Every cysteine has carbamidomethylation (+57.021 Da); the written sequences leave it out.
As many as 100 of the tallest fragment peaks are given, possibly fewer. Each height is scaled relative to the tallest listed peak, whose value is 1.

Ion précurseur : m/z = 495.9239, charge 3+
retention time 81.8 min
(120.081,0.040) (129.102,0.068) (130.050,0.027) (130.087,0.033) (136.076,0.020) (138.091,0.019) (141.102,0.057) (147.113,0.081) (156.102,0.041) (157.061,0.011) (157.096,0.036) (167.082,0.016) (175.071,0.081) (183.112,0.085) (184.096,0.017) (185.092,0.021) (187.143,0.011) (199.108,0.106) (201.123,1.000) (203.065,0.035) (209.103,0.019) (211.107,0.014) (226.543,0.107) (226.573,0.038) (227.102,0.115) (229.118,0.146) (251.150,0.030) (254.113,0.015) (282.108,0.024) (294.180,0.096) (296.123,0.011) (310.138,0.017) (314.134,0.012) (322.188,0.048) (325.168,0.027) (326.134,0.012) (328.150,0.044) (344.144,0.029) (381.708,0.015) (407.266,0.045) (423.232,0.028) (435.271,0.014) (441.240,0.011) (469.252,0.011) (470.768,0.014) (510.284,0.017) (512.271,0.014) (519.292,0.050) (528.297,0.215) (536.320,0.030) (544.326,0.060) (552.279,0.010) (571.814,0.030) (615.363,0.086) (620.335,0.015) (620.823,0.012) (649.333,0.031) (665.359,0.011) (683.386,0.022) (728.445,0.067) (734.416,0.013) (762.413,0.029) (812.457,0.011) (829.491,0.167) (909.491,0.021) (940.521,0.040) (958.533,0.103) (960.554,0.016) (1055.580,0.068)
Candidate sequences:
  DLDSPETLAHLFK (99%)
Chemical formula: C67H104N16O22 | Mass error: -0.8 ppm | Share of listed intensity explained: 81% | Backbone bonds with an ion: 11 of 12 | Organism: Fervidobacterium pennivorans | Measured neutral mass: 1484.750 Da | Order not shown by the fragments: D1-L2
Annotated peaks: 120.081 imm F, 129.102 y1-H2O, 130.087 y1-NH3, 147.113 y1, 157.096 int(SP-CO), 167.082 int(SP-H2O), 175.071 int(DS-CO), 185.092 int(SP), 199.108 int(PE-CO), 201.123 a2, 203.065 int(DS), 209.103 int(AH), 211.107 b2-H2O, 227.102 int(PE), 229.118 b2, 251.150 int(HL), 294.180 y2, 296.123 int(SPE-H2O), 310.138 int(PET-H2O), 314.134 int(SPE), 322.188 int(LAH), 326.134 b3-H2O, 328.150 int(PET), 344.144 b3, 407.266 y3, 423.232 int(TLAH), 435.271 int(LAHL), 469.252 int(AHLF), 470.768 y8-H2O 2+, 512.271 int(PETLA), 519.292 y9-H2O 2+, 528.297 y9 2+, 544.326 y4, 571.814 y10 2+, 615.363 y5, 649.333 int(PETLAH), 728.445 y6, 812.457 y7-NH3, 829.491 y7, 940.521 y8-H2O, 958.533 y8, 1055.580 y9

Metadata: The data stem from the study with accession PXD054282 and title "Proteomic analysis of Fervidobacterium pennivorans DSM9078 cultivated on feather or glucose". This sample is of Fervidobacterium pennivorans DSM 9078 origin. Experimental condition: strain: DSM 9078; genome: CP003260. Cleavage enzyme: trypsin. These spectra were measured on Orbitrap Exploris 480.